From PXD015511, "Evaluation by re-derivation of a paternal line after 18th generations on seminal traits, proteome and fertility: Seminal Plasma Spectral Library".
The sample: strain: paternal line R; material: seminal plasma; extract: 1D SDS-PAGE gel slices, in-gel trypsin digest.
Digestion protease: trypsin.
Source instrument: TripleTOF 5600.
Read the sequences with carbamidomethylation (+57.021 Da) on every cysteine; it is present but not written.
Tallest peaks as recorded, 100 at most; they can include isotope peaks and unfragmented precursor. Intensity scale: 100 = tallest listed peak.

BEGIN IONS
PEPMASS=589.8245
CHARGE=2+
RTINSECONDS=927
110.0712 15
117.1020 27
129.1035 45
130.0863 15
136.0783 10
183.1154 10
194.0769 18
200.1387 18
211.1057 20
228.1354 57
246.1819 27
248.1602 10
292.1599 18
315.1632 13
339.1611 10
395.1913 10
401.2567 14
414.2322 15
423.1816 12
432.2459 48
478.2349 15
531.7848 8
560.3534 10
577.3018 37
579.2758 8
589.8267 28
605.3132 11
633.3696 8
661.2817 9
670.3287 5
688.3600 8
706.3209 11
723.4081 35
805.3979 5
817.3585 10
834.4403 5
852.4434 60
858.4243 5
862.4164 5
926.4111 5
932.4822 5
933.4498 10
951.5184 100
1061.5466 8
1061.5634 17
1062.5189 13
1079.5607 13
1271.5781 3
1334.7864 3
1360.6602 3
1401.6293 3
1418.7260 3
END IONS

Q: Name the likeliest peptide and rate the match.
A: VQVEYKGEVK (prob. 99%)

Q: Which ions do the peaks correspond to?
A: y(8) at 951.5184, y(7) at 852.4434, b(2) at 228.1354, y(4) at 432.2459, y(1)-H2O at 129.1035, y(6) at 723.4081, precursor++ at 589.8267, y(2) at 246.1819, b(2)-NH3 at 211.1057, a(2) at 200.1387, y(9)-H2O at 1061.5634, y(1)-NH3 at 130.0863, y(4)-H2O at 414.2322, y(9) at 1079.5607, b(8) at 933.4498, Imm-Y at 136.0783, y(9)-NH3++ at 531.7848, y(7)-H2O at 834.4403

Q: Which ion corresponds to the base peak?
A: You are looking at y(8) at m/z 951.5184, which corresponds to the last 8 residues (VEYKGEVK), charge 1+.

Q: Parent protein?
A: Heat shock-related 70 kDa protein 2 (HSPA2, G1T1V9), residues 104 to 113.

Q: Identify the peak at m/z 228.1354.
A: Identity of m/z 228.1354: b(2) - the first 2 residues (VQ), charge 1+.

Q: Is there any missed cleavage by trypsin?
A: n = 1; after K6.